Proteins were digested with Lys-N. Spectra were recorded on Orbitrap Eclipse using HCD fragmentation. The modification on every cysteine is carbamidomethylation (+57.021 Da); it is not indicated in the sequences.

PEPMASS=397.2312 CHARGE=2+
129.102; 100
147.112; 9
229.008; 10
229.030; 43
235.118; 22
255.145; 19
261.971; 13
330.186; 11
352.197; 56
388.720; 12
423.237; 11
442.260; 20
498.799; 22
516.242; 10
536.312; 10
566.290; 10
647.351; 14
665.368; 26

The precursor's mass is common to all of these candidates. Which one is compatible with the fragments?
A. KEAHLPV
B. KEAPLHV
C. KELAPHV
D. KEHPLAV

C

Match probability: 0.99
Fragment ions:
y2 +HV: 255.145
y3 +P: 352.197
y4 +A: 423.237
y5 +L: 536.312
y6 +E: 665.368
b4: 442.260
y6-H2O: 647.351
precursor-NH3 2+: 388.720
internal-PH: 235.118